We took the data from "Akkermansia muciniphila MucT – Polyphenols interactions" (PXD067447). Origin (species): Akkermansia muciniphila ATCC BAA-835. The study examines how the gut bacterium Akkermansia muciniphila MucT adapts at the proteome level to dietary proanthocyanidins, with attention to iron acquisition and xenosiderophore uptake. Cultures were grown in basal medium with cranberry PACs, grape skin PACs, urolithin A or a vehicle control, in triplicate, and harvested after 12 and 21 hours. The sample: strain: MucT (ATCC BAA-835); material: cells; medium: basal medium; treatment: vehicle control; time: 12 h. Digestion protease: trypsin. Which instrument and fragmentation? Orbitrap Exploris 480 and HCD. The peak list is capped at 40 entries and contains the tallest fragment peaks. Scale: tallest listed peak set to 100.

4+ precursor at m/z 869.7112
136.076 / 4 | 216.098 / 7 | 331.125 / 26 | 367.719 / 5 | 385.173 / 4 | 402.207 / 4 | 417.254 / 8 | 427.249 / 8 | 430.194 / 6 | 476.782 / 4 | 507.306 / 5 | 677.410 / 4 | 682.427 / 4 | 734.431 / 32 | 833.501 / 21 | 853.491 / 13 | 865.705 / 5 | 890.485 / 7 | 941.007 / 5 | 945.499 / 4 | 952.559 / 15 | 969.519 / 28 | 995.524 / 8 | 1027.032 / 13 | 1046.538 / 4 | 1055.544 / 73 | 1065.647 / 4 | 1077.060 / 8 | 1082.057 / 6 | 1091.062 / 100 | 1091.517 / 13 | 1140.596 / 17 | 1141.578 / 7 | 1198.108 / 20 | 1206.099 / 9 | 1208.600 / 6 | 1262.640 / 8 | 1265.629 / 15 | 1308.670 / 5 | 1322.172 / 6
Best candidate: RVALLENGVLEEYTIEREGEDNIVGGIFKGR
Confidence: 90%
Other candidates: n/a
PTMs: none
Molecular formula: C152H247N43O50
Calculated monoisotopic mass: 3474.8107 Da
Error: +1.4 ppm
Matched intensity: 36%
Backbone bonds with an ion: 13 of 30
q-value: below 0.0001
Source protein: Ribonuclease G (Amuc_0541, B2UP09)
Protein positions: 16-46
Observed mass: 3474.816 Da
Order not shown by the fragments: R1-E6, N7-G8, T14-D21, G26-I27, F28-R31
Peak assignments: 734.43 is y7; 833.50 is y8; 1265.63 is b22 2+; 952.56 is b9; 853.49 is b8; 1206.10 is y21 2+; 427.25 is b8 2+; 417.25 is y8 2+; 1262.64 is y22 2+; 1077.06 is y19 2+; 995.52 is y18 2+; 1141.58 is y20 2+; 1322.17 is b23 2+; 1208.60 is b21 2+; 367.72 is y7 2+; 507.31 is y4; 677.41 is y6; 136.08 is Imm-Y; 476.78 is b9 2+; 1065.65 is b10; 682.43 is b6